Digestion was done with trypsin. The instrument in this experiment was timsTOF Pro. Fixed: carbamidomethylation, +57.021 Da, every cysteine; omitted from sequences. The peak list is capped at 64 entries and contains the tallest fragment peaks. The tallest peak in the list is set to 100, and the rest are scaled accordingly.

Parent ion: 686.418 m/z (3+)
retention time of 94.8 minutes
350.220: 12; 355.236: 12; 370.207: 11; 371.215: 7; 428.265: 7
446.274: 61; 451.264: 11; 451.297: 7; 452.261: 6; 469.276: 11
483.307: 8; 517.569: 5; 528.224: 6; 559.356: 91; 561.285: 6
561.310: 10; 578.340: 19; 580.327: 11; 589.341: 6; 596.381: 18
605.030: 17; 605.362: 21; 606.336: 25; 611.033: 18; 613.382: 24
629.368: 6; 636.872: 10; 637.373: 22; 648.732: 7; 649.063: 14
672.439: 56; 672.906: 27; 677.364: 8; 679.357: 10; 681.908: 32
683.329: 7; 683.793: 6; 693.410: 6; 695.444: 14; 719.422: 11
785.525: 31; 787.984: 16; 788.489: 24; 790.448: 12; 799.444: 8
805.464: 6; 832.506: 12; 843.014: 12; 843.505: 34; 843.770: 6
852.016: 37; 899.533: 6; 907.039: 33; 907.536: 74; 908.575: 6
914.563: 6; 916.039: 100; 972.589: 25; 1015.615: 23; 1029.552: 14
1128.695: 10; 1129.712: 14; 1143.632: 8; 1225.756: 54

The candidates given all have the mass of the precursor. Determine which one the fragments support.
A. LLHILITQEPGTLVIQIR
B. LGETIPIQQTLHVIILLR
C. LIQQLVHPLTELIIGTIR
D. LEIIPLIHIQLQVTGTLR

Option C: LIQQLVHPLTELIIGTIR. For the b and y ions, the match counts are 2 for A, 1 for B, 20 for C and 3 for D.

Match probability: 99%
Marked peaks: 916.039 [y16++]; 559.356 [y5]; 907.536 [y16-NH3++]; 446.274 [y4]; 672.439 [y6]; 1225.756 [y11]; 852.016 [y15++]; 843.505 [y15-NH3++]; 907.039 [y16-H2O++]; 681.908 [y12++]; 785.525 [y7]; 672.906 [y12-H2O++]; 972.589 [y17++]; 788.489 [y14++ isotope]; 613.382 [y11++]; 1015.615 [y9]; 611.033 [y16+++]; 596.381 [b5]; 787.984 [y14++]; 695.444 [b6]; 355.236 [b3]; 843.014 [y15-H2O++]; 832.506 [b7]; 350.220 [int(LVH)]; 370.207 [int(IQQ)]; 469.276 [int(QQLV)]; 636.872 [b11++]; 1128.695 [y10]; 428.265 [y4-H2O]; 693.410 [b12++]; 914.563 [y8]